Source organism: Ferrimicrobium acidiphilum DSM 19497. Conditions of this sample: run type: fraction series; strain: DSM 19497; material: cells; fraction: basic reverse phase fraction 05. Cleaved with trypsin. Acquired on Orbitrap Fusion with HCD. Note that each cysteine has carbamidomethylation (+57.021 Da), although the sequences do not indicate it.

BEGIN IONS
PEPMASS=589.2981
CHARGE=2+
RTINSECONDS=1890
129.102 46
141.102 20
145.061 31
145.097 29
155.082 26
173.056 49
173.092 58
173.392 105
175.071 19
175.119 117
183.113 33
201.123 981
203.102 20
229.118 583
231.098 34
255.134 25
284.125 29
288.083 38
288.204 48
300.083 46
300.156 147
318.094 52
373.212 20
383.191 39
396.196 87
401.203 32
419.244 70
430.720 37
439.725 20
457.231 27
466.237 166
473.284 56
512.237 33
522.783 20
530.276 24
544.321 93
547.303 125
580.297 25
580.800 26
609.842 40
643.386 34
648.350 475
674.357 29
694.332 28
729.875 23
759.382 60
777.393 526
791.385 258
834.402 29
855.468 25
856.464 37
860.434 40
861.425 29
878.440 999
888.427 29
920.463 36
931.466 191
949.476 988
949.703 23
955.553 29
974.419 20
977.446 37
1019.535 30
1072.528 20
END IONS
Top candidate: DLATETQMLR [very strong]
Modifications: none
Calculated mass: 1176.5809 Da
Intensity explained: 79%
Bond coverage: 8 of 9
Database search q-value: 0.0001
Protein's organism: Ferrimicrobium acidiphilum
Observed mass: 1176.582 Da
Stretches of unproven order: D1-L2
Fragment assignments: AT-CO internal = 145.097, AT-H2O internal = 155.082, AT internal = 173.092, y1 = 175.119, a2 = 201.123, TE-CO internal = 203.102, b2 = 229.118, TE internal = 231.098, y2 = 288.204, b3 = 300.156, b4-H2O = 383.191, b4 = 401.203, y3 = 419.244, y7-H2O 2+ = 430.720, y7 2+ = 439.725, y8-H2O 2+ = 466.237, b5-H2O = 512.237, y9-H2O 2+ = 522.783, y4-NH3 = 530.276, y4 = 547.303, p-H2O 2+ = 580.297, p-H2O 2+ M+1 = 580.800, y5 = 648.350, y6-H2O = 759.382, y6 = 777.393, y7-H2O = 860.434, y7 = 878.440, y8-H2O = 931.466, y8 = 949.476
Looks chimeric with: DGDEEAKVEM[Oxidation]VAANLR, 3+, precursor 588.28. Ions: b2 = 173.056, b3 = 288.083, y4 = 473.284, y5 = 544.321, y6 = 643.386